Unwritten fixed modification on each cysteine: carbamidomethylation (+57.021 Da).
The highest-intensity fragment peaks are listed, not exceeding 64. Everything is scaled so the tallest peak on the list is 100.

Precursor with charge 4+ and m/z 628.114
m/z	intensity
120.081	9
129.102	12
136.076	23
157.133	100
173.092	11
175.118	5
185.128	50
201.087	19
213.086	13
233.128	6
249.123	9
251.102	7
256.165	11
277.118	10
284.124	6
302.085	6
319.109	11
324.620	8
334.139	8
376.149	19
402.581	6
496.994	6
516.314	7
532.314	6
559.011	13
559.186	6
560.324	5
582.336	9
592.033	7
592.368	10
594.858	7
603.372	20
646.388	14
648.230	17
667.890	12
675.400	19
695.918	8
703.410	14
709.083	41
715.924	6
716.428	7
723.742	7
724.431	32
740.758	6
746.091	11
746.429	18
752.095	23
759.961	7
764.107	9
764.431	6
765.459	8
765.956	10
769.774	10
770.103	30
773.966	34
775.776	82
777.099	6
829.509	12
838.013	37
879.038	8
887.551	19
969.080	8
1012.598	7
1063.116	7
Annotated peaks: 136.076 imm. Y, 157.133 a(2), 173.092 int(AE-CO), 175.118 y(1), 185.128 b(2), 201.087 int(AE), 251.102 int(SY), 256.165 b(3), 402.581 y(10)+++, 516.314 y(13)+++, 559.011 y(14)+++, 592.033 y(15)+++, 592.368 y(15)+++ 13C, 594.858 y(10)-NH3++, 603.372 y(10)++, 646.388 y(16)+++, 667.890 y(11)++, 675.400 y(17)+++, 709.083 y(18)+++, 715.924 y(12)-NH3++, 716.428 y(12)-NH3++ 13C, 724.431 y(12)++, 746.091 b(20)+++, 746.429 b(20)+++ 13C, 752.095 y(19)+++, 765.459 y(13)-NH3++, 765.956 y(13)-NH3++ 13C, 773.966 y(13)++, 775.776 y(20)+++, 829.509 y(14)-NH3++, 838.013 y(14)++, 879.038 y(15)-NH3++, 887.551 y(15)++, 969.080 y(16)++, 1012.598 y(17)++, 1063.116 y(18)++
Proposed sequence: ALAETSYVKVLEHVVRVNARVR [0.99]
Calculated mass: 2508.4289 Da
Explained intensity: 73%
Bonds covered: 13 of 21

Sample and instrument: Species: Homo sapiens. The digestion used trypsin. The fragmentation method was HCD.